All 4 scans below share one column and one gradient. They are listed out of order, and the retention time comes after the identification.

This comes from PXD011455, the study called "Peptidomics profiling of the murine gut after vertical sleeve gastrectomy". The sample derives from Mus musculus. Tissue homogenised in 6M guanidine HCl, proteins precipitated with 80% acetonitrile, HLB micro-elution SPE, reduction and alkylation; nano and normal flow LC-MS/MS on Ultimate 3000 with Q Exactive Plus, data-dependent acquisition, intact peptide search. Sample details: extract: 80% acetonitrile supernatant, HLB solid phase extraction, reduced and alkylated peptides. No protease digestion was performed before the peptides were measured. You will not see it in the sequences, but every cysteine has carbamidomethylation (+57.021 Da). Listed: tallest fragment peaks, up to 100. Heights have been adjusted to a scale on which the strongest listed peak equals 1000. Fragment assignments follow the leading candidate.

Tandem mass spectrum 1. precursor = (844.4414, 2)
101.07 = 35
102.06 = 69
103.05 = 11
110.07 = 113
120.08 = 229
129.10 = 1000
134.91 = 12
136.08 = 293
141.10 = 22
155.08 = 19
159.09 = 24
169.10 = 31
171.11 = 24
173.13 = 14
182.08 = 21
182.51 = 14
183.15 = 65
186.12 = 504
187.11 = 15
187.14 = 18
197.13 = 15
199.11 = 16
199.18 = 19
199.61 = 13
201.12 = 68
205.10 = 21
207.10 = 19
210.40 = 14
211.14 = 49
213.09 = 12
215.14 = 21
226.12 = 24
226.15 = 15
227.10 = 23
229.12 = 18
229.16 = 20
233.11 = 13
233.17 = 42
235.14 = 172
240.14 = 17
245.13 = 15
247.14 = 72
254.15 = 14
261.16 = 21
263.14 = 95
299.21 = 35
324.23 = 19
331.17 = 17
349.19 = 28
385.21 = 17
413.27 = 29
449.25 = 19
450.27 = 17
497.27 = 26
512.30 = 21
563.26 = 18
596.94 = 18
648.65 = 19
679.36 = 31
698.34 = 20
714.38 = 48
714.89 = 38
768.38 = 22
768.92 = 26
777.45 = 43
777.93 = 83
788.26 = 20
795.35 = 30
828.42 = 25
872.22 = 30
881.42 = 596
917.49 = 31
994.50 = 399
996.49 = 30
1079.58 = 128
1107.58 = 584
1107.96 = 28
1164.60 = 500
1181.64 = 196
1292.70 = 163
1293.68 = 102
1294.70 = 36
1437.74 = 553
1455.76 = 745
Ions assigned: 233.11 [y2], 261.16 [b2], 679.36 [b5], 881.42 [b7], 994.50 [b8], 1107.58 [b9], 1164.60 [b10], 1292.70 [b11], 1455.76 [b12], 1437.74 [b12-18], 768.92 [b13-18(2+)], 233.17 [a2], 1079.58 [a9], 171.11 [int LG], 186.12 [int GK], 201.12 [int DI-28], 229.12 [int DI], 235.14 [int YV-28], 263.14 [int YV], 299.21 [int LGK], 349.19 [int GKY], 120.08 [imm F], 136.08 [imm Y]
Call: FLFRDSDILGKYVD
Posterior probability: 99%
Eluted at 10.5 min

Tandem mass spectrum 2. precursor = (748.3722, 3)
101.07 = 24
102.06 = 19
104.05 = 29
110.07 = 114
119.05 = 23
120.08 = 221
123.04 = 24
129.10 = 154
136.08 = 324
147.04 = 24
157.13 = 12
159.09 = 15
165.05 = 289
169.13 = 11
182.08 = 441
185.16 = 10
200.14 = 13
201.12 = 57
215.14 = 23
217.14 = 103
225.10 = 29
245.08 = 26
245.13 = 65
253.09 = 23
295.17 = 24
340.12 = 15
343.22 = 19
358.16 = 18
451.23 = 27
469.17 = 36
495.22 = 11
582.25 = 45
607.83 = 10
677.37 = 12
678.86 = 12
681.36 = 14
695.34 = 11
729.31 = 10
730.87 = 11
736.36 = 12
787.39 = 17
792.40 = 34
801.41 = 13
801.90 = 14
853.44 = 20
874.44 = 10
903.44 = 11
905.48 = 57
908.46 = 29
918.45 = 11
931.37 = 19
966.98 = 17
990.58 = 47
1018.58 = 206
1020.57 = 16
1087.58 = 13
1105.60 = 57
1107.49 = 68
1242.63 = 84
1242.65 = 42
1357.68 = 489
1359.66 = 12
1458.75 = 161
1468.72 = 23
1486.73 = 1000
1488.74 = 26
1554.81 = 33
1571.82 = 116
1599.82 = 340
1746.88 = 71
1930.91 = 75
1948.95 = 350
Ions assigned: 182.08 [y1], 295.17 [y2], 245.13 [b2], 677.37 [b5], 792.40 [b6], 905.48 [b7], 1018.58 [b8], 1105.60 [b9], 1242.65 [b10], 1357.68 [b11], 1486.73 [b12], 1599.82 [b13], 1746.88 [b14], 1948.95 [b16], 1087.58 [b9-18], 1468.72 [b12-18], 908.46 [b15-18(2+)], 1930.91 [b16-18], 217.14 [a2], 990.58 [a8], 1571.82 [a13], 201.12 [int IS], 225.10 [int SH], 245.08 [int DE], 253.09 [int HD], 340.12 [int SHD], 358.16 [int DEL], 469.17 [int SHDE], 102.06 [imm E], 104.05 [imm M], 110.07 [imm H], 120.08 [imm F], 136.08 [imm Y]
Call: MIIYRDLISHDELFSDIY
Posterior probability: 99%
Eluted at 12.6 min

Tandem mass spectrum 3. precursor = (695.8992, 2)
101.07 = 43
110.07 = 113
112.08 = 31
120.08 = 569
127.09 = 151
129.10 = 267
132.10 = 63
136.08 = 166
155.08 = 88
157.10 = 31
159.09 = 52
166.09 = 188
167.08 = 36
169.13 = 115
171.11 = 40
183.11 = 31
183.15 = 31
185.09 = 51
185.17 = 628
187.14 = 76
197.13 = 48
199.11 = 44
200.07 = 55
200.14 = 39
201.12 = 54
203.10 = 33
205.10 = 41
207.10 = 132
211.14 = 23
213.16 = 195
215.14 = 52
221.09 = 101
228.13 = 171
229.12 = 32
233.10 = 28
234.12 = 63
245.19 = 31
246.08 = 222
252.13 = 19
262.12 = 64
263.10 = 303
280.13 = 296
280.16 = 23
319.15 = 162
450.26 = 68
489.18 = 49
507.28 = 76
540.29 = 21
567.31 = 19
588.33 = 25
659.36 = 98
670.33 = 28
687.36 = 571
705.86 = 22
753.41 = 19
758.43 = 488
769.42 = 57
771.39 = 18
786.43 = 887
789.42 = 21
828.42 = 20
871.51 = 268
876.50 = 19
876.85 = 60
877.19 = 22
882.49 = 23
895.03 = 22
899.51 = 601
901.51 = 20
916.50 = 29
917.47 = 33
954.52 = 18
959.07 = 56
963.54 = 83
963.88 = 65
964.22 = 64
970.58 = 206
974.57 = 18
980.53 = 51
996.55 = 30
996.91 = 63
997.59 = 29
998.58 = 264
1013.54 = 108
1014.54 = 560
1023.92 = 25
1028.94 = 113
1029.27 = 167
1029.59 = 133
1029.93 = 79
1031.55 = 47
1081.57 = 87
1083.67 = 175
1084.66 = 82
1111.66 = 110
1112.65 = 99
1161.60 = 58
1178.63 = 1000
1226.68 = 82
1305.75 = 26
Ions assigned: 166.09 [y1], 280.13 [y2], 980.53 [y8], 1081.57 [y9], 1178.63 [y10], 213.16 [b2], 899.51 [b8], 450.26 [b8(2+)], 998.58 [b9], 1111.66 [b10], 262.12 [y2-18], 263.10 [y2-17], 1161.60 [y10-17], 882.49 [b8-17], 185.17 [a2], 871.51 [a8], 970.58 [a9], 1083.67 [a10], 540.29 [int PTARN], 687.36 [int PTARNF], 120.08 [imm F]
Call: VLPTARNFVINF
Posterior probability: 99%
Eluted at 11.6 min

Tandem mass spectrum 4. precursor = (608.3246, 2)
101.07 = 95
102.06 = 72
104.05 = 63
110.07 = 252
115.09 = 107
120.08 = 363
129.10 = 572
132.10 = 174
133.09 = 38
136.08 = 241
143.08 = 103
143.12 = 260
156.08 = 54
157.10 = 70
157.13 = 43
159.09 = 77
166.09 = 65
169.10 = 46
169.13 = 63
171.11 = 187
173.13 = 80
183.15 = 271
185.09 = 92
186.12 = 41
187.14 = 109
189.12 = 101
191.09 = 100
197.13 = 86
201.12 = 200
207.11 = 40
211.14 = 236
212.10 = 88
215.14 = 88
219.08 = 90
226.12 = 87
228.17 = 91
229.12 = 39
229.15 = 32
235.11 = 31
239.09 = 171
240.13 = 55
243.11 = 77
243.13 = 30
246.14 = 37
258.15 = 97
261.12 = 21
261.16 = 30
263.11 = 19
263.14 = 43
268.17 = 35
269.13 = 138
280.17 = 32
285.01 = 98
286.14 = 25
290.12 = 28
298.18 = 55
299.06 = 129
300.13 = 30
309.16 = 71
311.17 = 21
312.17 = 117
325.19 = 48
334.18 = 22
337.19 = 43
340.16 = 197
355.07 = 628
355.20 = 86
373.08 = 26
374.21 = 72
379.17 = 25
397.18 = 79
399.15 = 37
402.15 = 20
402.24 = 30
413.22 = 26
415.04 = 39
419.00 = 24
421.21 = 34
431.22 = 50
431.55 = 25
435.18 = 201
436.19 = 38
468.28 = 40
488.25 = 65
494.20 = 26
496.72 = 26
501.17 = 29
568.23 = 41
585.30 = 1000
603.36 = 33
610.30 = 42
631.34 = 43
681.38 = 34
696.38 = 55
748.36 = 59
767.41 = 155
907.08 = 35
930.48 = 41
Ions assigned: 132.10 [y1], 189.12 [y2], 246.14 [y3], 374.21 [y5], 431.22 [y6], 488.25 [y7], 585.30 [y8], 748.36 [y9], 171.11 [b2], 258.15 [b3], 355.20 [b4], 468.28 [b5], 631.34 [b6], 240.13 [b3-18], 337.19 [b4-18], 767.41 [b8-18], 143.12 [a2], 212.10 [int PGG], 243.11 [int GGGA], 269.13 [int PGGG], 280.17 [int LSP-18], 298.18 [int LSP], 340.16 [int PGGGA], 397.18 [int PGGGAG], 136.08 [imm Y]
Call: GLSPIYPGGGAGGL
Posterior probability: 99%
Eluted at 9.7 min